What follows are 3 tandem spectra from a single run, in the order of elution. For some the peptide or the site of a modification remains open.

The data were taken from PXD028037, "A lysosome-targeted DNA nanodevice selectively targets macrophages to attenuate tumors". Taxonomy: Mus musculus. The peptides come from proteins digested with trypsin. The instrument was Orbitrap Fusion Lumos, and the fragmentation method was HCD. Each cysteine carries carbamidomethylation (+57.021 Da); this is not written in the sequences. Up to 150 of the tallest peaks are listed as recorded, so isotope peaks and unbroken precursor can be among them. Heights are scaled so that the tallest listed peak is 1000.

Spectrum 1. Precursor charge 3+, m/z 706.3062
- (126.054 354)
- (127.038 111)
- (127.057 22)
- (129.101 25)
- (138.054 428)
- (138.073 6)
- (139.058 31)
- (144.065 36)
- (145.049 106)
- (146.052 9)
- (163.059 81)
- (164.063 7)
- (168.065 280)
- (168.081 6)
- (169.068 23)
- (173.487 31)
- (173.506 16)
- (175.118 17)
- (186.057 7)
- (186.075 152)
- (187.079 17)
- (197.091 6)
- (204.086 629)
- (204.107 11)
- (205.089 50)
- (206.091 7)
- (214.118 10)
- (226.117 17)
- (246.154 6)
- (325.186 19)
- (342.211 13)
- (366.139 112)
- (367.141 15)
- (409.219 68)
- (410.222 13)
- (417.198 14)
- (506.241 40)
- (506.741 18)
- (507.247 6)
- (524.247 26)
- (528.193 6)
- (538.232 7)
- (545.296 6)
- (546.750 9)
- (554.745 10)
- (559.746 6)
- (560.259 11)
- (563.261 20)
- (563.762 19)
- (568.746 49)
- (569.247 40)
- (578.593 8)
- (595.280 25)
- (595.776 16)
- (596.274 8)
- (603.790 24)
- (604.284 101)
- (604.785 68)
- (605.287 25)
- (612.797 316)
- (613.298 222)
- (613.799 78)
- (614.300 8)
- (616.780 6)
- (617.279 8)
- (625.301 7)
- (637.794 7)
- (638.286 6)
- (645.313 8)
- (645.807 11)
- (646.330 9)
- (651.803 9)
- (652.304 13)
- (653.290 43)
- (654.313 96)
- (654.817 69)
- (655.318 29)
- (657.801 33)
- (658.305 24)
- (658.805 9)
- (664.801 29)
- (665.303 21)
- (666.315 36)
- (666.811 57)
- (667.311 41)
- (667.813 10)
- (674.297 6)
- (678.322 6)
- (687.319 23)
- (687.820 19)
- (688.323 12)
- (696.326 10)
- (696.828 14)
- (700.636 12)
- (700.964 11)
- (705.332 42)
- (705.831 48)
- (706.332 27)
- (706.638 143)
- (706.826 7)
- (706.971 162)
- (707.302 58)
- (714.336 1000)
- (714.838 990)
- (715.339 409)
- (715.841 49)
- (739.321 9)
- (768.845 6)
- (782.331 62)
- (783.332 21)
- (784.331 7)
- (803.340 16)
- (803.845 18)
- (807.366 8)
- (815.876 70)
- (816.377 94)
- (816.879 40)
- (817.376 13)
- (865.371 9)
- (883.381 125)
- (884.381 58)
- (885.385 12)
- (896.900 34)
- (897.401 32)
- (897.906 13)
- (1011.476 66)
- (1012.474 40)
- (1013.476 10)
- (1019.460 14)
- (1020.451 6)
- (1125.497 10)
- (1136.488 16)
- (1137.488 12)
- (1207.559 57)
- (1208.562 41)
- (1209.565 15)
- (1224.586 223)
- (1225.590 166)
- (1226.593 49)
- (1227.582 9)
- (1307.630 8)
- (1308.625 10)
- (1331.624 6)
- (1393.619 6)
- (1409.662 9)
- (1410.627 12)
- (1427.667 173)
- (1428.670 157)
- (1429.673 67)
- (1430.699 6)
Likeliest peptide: VN[Glycan:HexNAc2Hex3]KTEEDYAR (0.90)
Precursor mass error: +0.6 ppm
Explained intensity: 71%
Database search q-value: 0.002
Protein: Protein CREG1 (Creg1, O88668)
Protein positions: 159-168
Precursor neutral mass: 2115.897 Da
Peak identities: ox HexNAc fragment = 138.05; ox HexNAc fragment isotope = 139.06; ox HexNAc fragment = 144.07; ox HexNAc-2H2O = 168.07; ox HexNAc-2H2O isotope = 169.07; y1 = 175.12; ox HexNAc-H2O = 186.08; ox HexNAc-H2O isotope = 187.08; ox HexNAc = 204.09; ox HexNAc isotope = 205.09; ox HexNAc 2nd isotope = 206.09; b2 = 214.12; b3-NH3 = 325.19; b3 = 342.21; ox HexHexNAc = 366.14; ox HexHexNAc isotope = 367.14; y3 = 409.22; y3 isotope = 410.22; y8++ = 506.24; y8++ isotope = 506.74; y8++ 2nd isotope = 507.25; y4 = 524.25; y9++ = 563.26; y9++ isotope = 563.76; Y0++ = 612.80; Y0++ isotope = 613.30; Y0++ 2nd isotope = 613.80; Y0++ 3rd isotope = 614.30; y5 = 653.29; Y1++ = 714.34; Y1++ isotope = 714.84; Y1++ 2nd isotope = 715.34; Y1++ 3rd isotope = 715.84; y6 = 782.33; y6 isotope = 783.33; y6 2nd isotope = 784.33; Y2++ = 815.88; b7 = 816.38; b7 isotope = 817.38; y7 = 883.38; y7 isotope = 884.38; y7 2nd isotope = 885.39; Y3++ = 896.90; Y3++ isotope = 897.40; Y3++ 2nd isotope = 897.91; y8 = 1011.48; y8 isotope = 1012.47; y8 2nd isotope = 1013.48; Y0 = 1224.59; Y0 isotope = 1225.59; Y0 2nd isotope = 1226.59; Y1 = 1427.67; Y1 isotope = 1428.67; Y1 2nd isotope = 1429.67

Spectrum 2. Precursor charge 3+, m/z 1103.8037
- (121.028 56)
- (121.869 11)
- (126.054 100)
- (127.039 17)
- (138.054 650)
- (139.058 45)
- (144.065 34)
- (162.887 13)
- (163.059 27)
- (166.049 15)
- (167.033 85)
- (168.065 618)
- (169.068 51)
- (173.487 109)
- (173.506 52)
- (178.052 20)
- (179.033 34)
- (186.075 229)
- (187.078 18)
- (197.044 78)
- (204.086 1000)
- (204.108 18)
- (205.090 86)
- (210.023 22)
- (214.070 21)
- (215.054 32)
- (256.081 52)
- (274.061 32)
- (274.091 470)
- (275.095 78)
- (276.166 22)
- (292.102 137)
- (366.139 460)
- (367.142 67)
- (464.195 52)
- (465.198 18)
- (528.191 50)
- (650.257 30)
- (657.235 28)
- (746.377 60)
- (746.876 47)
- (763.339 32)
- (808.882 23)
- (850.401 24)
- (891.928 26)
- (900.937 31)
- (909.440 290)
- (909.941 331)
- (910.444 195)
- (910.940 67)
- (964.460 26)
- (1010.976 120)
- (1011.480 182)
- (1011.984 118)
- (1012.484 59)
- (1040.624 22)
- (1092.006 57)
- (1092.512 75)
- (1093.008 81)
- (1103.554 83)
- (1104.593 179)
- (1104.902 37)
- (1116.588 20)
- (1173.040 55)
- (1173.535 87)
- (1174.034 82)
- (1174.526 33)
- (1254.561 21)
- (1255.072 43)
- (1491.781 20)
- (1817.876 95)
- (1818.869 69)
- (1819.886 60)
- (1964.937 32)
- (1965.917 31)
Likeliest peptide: YYHGELSYLNVTR plus an N-glycan near 1695 Da; its composition is open (0.90)
Precursor neutral mass: 3308.389 Da
Peak identities: ox HexNAc fragment = 138.05; ox HexNAc fragment isotope = 139.06; ox HexNAc fragment = 144.07; ox HexNAc-2H2O = 168.07; ox HexNAc-2H2O isotope = 169.07; ox HexNAc-H2O = 186.08; ox HexNAc-H2O isotope = 187.08; ox HexNAc = 204.09; ox HexNAc isotope = 205.09; ox NeuAc-H2O = 274.09; ox NeuAc-H2O isotope = 275.10; y2 = 276.17; ox NeuAc = 292.10; ox HexHexNAc = 366.14; ox HexHexNAc isotope = 367.14; b3 = 464.20; b3 isotope = 465.20; ox Hex2HexNAc = 528.19; b5 = 650.26; ox HexHexNAcNeuAc = 657.24; b6 = 763.34; Y1++ = 909.44; Y1++ isotope = 909.94; Y1++ 2nd isotope = 910.44; Y1++ 3rd isotope = 910.94; Y2++ = 1010.98; Y2++ isotope = 1011.48; Y2++ 2nd isotope = 1011.98; Y2++ 3rd isotope = 1012.48; Y3++ = 1092.01; Y3++ isotope = 1092.51; Y3++ 2nd isotope = 1093.01; Y4++ = 1173.04; Y4++ isotope = 1173.54; Y4++ 2nd isotope = 1174.03; Y4++ 3rd isotope = 1174.53; Y1 = 1817.88; Y1 isotope = 1818.87; Y1 2nd isotope = 1819.89

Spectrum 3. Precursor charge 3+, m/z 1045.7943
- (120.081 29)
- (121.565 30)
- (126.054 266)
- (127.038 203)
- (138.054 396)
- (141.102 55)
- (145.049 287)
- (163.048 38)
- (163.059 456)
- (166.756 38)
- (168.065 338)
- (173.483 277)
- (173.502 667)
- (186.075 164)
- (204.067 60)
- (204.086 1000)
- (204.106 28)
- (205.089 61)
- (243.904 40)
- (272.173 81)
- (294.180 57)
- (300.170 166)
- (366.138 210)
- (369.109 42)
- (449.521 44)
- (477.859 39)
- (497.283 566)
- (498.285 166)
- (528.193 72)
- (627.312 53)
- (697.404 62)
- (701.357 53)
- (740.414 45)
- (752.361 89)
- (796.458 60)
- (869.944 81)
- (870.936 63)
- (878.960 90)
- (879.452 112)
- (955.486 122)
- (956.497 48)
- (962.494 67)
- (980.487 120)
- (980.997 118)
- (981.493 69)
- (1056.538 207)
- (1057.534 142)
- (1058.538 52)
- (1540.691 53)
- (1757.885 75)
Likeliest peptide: unassigned
Precursor neutral mass: 3134.361 Da